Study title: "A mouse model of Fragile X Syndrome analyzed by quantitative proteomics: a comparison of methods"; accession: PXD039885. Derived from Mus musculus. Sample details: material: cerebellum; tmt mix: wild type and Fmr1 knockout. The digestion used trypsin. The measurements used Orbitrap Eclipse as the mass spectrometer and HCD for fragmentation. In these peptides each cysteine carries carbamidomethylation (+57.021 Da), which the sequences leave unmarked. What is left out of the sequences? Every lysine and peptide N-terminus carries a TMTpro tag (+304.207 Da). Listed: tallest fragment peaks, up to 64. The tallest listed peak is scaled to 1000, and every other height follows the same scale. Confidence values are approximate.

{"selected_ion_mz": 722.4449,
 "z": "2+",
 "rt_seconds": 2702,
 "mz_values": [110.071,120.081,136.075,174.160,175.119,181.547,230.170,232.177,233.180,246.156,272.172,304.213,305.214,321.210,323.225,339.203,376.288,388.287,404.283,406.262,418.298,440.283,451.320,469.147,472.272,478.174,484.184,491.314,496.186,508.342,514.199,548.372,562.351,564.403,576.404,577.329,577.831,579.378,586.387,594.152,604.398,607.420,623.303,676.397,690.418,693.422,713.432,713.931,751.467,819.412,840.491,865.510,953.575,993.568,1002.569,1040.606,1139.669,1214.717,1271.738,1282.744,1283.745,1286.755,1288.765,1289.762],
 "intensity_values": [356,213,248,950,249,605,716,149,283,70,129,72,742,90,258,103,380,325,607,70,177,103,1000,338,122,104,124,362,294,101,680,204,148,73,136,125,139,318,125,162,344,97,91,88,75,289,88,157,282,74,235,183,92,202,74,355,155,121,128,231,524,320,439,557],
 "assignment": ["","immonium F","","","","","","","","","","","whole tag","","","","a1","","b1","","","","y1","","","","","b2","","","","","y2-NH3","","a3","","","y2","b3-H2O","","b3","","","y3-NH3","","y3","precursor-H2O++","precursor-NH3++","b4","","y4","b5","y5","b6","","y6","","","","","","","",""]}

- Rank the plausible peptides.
  VSLFNQK, confident, 99%

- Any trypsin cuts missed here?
  None present.

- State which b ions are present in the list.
  b1, b2, b3, b4, b5 and b6.

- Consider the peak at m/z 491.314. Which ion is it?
  The peak at m/z 491.314 is b2: the first 2 residues (VS), charge 1+.